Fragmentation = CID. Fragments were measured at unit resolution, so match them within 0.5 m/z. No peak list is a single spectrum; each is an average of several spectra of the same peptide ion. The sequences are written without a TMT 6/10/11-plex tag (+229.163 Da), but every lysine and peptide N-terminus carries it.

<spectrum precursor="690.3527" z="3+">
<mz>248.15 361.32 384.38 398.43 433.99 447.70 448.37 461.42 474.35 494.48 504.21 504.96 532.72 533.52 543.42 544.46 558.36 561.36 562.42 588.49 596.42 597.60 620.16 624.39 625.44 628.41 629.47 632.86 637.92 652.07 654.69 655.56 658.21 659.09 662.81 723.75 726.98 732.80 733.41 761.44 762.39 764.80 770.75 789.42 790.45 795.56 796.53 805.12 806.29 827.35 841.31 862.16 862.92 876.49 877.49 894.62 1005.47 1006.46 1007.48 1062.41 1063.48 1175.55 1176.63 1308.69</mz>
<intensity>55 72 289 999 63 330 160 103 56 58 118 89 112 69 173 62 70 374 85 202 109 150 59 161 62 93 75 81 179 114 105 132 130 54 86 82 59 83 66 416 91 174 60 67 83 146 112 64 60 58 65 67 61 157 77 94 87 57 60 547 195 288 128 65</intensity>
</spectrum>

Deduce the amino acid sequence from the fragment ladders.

Precursor m/z 690.3527, charge 3+, neutral mass 2068.036 Da.

Take water plus a proton (19.018) as the start and read the y series from the C-terminus:
y 461.42: +442.40 = a stretch of undetermined residues
y 624.39: +162.97 = Y
y 761.44: +137.05 = H
y 876.49: +115.05 = D
y 1005.47: +128.98 = E
y 1062.41: +56.94 = G
y 1175.55: +113.14 = L/I
The whole peptide (MH+) lies 893.49 above the last y ion, matching a stretch of undetermined residues

The b ladder begins at 1.007 (a proton) and is read from the N-terminus:
b1 361.32: +360.31 = M with the terminal +229.16
b2 474.35: +113.03 = L/I
b3 561.36: +87.01 = S
b 795.56: +234.20 = a stretch of undetermined residues
b 894.62: +99.06 = V
b 1308.69: +414.07 = possibly G + K(+229.16)

Reading, N- to C-terminus: MLS{234.20}VLGEDHY{442.40} (unresolved stretches are given as masses). L = Leu or Ile.

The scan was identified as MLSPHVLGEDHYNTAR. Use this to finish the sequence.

234.20 Da is PH, whose residues add up to 234.112.
442.40 Da is NTAR, whose residues add up to 442.229.
Peptide mass: 2068.036 Da (calculated).

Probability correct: 0.99
Peak assignments: 461.42 y4+, 624.39 y5+ +Y, 761.44 y6+ +H, 876.49 y7+ +D, 1005.47 y8+ +E, 1062.41 y9+ +G, 1175.55 y10+ +L, 637.92 y11++ +V, 361.32 b1+ +M, 474.35 b2+ +L, 561.36 b3+ +S, 795.56 b5+ +PH, 398.43 b5++, 894.62 b6+ +V, 447.70 b6++, 597.60 b9++ +LGE, 1308.69 b10+ +D, 654.69 b10++, 723.75 b11++ +H, 805.12 b12++ +Y, 862.16 b13++ +N, 789.42 y14-H2O++, 543.42 b3-H2O+, 532.72 b8++ or y14+++, 588.49 y10++ or b9-H2O++, 544.46 b3-H2O+ M+1, 562.42 b3+ M+1, 625.44 y5+ M+1, 762.39 y6+ M+1, 877.49 y7+ M+1, 1006.46 y8+ M+1, 1063.48 y9+ M+1, 1176.63 y10+ M+1